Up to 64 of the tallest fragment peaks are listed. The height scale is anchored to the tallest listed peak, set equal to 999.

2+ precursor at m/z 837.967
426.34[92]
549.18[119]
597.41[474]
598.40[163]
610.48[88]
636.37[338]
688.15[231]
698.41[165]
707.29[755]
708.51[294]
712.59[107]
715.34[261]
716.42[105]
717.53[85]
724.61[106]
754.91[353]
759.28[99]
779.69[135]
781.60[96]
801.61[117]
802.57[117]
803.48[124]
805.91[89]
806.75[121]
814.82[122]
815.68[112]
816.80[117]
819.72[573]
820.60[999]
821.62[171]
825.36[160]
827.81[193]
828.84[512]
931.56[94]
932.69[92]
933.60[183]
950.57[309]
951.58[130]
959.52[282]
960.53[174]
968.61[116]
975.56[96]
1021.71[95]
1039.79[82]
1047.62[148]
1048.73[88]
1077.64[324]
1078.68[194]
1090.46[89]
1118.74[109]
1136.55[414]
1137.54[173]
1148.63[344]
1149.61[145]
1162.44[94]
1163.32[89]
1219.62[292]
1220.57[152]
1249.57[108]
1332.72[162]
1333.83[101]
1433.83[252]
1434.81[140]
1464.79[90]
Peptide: YVAFGQLIEGTHVLK
Match confidence: 0.45
Alternative assignments: LQTGLDVNVRFTGVR - 0.20
Observed mass: 1673.919 Da
Interpreted peaks for the first candidate: 707.29 = y13(2+), 828.84 = prec-H2O(2+), 597.41 = y5, 636.37 = y6-H2O, 598.40 = y5 13C, 1021.71 = b9

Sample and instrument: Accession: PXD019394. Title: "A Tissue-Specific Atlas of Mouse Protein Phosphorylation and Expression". Biological source: Mus musculus. Peptides were produced with trypsin as the protease. Spectra from LTQ Orbitrap, fragmentation method CID. MS2 resolution: low (0.5 m/z tolerance).